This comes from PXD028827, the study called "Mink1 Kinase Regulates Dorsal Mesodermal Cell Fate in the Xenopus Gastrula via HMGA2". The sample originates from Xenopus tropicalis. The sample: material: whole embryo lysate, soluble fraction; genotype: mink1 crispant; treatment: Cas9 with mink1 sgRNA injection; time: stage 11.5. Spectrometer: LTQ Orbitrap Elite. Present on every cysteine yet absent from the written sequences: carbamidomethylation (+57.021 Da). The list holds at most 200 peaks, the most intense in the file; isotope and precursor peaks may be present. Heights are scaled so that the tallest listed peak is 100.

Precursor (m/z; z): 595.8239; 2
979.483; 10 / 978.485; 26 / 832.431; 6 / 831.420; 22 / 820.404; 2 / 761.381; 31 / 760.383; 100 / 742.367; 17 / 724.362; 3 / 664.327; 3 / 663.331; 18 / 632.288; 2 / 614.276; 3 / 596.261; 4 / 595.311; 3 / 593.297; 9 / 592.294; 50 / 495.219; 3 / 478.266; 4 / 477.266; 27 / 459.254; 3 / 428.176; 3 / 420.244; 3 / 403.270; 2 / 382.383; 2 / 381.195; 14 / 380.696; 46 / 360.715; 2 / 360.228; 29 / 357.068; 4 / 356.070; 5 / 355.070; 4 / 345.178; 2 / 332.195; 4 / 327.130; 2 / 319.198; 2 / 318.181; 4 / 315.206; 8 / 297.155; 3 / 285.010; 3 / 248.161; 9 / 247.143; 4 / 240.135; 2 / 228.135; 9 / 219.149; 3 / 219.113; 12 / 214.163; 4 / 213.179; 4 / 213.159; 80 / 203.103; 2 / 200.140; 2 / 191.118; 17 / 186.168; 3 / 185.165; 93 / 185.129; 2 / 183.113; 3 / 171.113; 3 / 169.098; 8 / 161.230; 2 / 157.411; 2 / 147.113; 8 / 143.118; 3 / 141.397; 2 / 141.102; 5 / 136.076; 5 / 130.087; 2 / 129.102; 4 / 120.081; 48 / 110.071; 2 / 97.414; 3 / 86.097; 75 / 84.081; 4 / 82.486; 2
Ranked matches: {"LVFAPAN(deam)GTATK": "99%"}
Theoretical neutral mass: 1189.6343 Da; Cleavages seen: 10 of 11; Precursor neutral mass: 1189.633 Da; Stretches of unproven order: L1-V2
Explained peaks: 84.08 is immonium K-17, 86.10 is immonium L/I, 120.08 is immonium F, 129.10 is y1-18, 130.09 is y1-17, 141.10 is int(AP-28), 147.11 is y1, 169.10 is int(AP), 185.17 is a2, 186.17 is a2+i, 191.12 is int(FA-28), 213.16 is b2, 214.16 is b2+i, 219.11 is int(FA), 219.15 is int(VF-28), 240.14 is int(APA), 247.14 is int(VF), 248.16 is y2, 318.18 is int(VFA), 319.20 is y3, 360.23 is b3, 380.70 is y8^2, 381.20 is y8^2+i, 420.24 is y4, 459.25 is y5-18, 477.27 is y5, 478.27 is y5+i, 592.29 is y6, 593.30 is y6+i, 663.33 is y7, 664.33 is y7+i, 742.37 is y8-18, 760.38 is y8, 761.38 is y8+i, 831.42 is y9, 832.43 is y9+i, 978.49 is y10, 979.48 is y10+i